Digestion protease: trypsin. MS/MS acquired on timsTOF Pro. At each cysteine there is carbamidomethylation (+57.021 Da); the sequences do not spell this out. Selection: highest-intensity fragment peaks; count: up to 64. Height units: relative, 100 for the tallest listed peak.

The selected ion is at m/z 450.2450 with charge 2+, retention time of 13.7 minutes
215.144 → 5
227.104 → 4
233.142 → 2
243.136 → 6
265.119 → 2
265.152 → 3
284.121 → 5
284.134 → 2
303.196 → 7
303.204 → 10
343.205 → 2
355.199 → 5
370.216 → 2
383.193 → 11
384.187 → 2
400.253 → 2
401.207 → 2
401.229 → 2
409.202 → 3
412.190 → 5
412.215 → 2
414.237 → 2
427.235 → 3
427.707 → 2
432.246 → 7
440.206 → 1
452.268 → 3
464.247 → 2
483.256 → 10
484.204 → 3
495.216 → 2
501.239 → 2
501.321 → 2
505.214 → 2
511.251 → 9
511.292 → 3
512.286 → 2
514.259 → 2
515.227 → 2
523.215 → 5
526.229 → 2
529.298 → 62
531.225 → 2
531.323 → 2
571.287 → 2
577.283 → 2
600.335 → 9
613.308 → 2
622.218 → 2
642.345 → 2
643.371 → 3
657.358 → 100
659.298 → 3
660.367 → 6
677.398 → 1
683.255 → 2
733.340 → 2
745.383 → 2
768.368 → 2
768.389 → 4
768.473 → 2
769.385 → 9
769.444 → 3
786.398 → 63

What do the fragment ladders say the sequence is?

Charge 2+ and m/z 450.2450 put the neutral mass of the precursor at 898.475 Da.

Series: y; read from: C-terminus; start: water plus a proton (19.018):
y(n) 303.204: +284.186 = a gap consistent with K + R
y(n) 432.246: +129.042 = E
y(n) 529.298: +97.052 = P
y(n) 600.335: +71.037 = A
y(n) 657.358: +57.023 = G
y(n) 786.398: +129.040 = E
Step from the final y ion to the whole peptide (MH+): 113.08 = L/I

Sequence with mass gaps: LEGAPE{284.186}. I and L are not distinguished.

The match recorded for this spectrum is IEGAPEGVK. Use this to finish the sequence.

284.186 Da is GVK, whose residues add up to 284.185.
Calculated mass 898.476 Da; observed 898.475 Da.

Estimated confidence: confident, 99%
Peaks accounted for:
* 657.36 = y7
* 786.40 = y8
* 529.30 = y5
* 383.19 = int(PEGV)
* 303.20 = y3
* 600.34 = y6
* 432.25 = y4
* 243.14 = b2
* 768.39 = y8-H2O
* 227.10 = int(PE)
* 511.29 = y5-H2O
* 265.15 = y5++
* 414.24 = y4-H2O